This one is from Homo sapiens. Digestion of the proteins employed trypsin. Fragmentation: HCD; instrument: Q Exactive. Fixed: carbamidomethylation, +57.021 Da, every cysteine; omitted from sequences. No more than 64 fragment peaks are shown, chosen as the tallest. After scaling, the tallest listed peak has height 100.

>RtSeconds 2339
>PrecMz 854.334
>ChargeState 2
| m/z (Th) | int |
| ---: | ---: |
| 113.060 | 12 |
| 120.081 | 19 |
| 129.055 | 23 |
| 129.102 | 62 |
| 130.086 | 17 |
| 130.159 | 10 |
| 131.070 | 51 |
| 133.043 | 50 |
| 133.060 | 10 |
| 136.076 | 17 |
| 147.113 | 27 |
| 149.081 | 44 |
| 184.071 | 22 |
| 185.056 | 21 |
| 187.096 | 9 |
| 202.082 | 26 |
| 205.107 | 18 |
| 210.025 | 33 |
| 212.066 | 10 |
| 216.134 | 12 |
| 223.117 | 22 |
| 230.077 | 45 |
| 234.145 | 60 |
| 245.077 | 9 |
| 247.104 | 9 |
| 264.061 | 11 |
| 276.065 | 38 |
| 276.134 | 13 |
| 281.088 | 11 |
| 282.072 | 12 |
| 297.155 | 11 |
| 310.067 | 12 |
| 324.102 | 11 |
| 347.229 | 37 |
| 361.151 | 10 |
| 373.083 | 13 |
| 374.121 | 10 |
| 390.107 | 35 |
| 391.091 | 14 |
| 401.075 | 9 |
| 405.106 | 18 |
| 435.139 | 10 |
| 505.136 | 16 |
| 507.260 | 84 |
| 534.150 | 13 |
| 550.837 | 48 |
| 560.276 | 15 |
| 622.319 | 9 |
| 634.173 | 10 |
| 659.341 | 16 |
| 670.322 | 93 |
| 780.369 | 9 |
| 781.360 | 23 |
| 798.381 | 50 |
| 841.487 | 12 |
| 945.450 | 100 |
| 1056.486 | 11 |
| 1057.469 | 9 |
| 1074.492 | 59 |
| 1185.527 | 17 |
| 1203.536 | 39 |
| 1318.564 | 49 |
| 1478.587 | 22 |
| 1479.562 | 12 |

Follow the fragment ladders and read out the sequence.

A neutral mass of 1706.653 Da follows from the precursor at m/z 854.334 with charge 2+.

The y series goes from the C-terminus, and its starting value is water plus a proton (19.018):
y1 147.113: +128.095 = K
y2 234.145: +87.032 = S
y3 347.229: +113.084 = L/I
y4 507.260: +160.031 = C(+57.02)
y5 670.322: +163.062 = Y
y6 798.381: +128.059 = Q
y7 945.450: +147.069 = F
y8 1074.492: +129.042 = E
y9 1203.536: +129.044 = E
y10 1318.564: +115.028 = D
y11 1478.587: +160.023 = C(+57.02)
MH+ minus the last y ion: 229.07 = possibly D + N

Stepping through the b ions from the N-terminus, beginning from a proton (1.007):
b2 230.077: +229.070 = possibly D + N
b3 390.107: +160.030 = C(+57.02)
b4 505.136: +115.029 = D
b5 634.173: +129.037 = E

These steps get as far as [229.070]CDEEFQYCLSK, leaving the gaps open. Read L as L or I.

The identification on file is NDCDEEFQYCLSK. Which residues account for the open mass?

- ND: calculated 229.070, observed 229.070
Total: 1706.655 Da calculated, 1706.653 Da from the precursor.

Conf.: secure
Identified fragments: 147.113 [y1] | 234.145 [y2] | 347.229 [y3] | 507.260 [y4] | 670.322 [y5] | 798.381 [y6] | 945.450 [y7] | 1074.492 [y8] | 1203.536 [y9] | 1318.564 [y10] | 1478.587 [y11] | 230.077 [b2] | 390.107 [b3] | 505.136 [b4] | 634.173 [b5] | 129.102 [y1-H2O] | 130.086 [y1-NH3] | 216.134 [y2-H2O] | 780.369 [y6-H2O] | 781.360 [y6-NH3] | 1056.486 [y8-H2O] | 1057.469 [y8-NH3] | 1185.527 [y9-H2O] | 212.066 [b2-H2O] | 373.083 [b3-NH3] | 202.082 [a2] | 245.077 [internal-DE] | 276.065 [internal-DC] | 276.134 [internal-FQ] | 324.102 [internal-YC] | 361.151 [internal-CLS] | 374.121 [internal-DEE] | 391.091 [internal-DCD] | 405.106 [internal-CDE] | 534.150 [internal-CDEE] | 120.081 [Imm-F] | 133.043 [Imm-C(cam)] | 136.076 [Imm-Y]